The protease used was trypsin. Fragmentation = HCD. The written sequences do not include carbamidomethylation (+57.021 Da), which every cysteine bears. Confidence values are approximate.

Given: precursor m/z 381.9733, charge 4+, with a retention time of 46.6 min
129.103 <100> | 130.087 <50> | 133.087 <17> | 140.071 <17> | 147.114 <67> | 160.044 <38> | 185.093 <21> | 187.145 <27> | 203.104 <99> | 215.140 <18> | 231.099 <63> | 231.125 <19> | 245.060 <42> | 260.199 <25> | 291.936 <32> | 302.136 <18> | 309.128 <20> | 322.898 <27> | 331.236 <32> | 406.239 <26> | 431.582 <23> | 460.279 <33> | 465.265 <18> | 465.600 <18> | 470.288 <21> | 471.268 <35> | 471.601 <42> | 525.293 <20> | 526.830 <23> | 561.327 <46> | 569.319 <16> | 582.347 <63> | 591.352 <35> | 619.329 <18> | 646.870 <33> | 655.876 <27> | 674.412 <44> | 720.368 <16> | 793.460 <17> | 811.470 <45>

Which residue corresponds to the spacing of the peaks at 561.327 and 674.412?
The residue matching the gap of 113.085 is leucine or isoleucine (L/I), residue mass 113.084.

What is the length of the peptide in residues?
Number of residues: 13.

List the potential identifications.
LTEELKHLTEALK, 99%

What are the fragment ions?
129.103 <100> y1-18 | 130.087 <50> y1-17 | 133.087 <17> ? | 140.071 <17> ? | 147.114 <67> y1 | 160.044 <38> ? | 185.093 <21> ? | 187.145 <27> a2 | 203.104 <99> internal TE-28 | 215.140 <18> b2 | 231.099 <63> internal TE | 231.125 <19> ? | 245.060 <42> ? | 260.199 <25> y2 | 291.936 <32> ? | 302.136 <18> internal TEA | 309.128 <20> ? | 322.898 <27> ? | 331.236 <32> y3 | 406.239 <26> y7^2+ | 431.582 <23> ? | 460.279 <33> y4 | 465.265 <18> ? | 465.600 <18> ? | 470.288 <21> y8^2+ | 471.268 <35> y12^3+ | 471.601 <42> y12^3+ isotope | 525.293 <20> ? | 526.830 <23> y9^2+ | 561.327 <46> y5 | 569.319 <16> ? | 582.347 <63> y10-18^2+ | 591.352 <35> y10^2+ | 619.329 <18> ? | 646.870 <33> y11-18^2+ | 655.876 <27> y11^2+ | 674.412 <44> y6 | 720.368 <16> ? | 793.460 <17> y7-18 | 811.470 <45> y7

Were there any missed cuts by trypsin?
Yes, 1; the enzyme did not cut after K6.

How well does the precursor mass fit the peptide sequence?
Using the theoretical m/z of 381.9713, one obtains an error of +5.4 ppm.

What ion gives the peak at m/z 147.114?
The ion y1 gives the peak at m/z 147.114; it corresponds to the last residue (K), charge 1+.

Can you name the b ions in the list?
b2.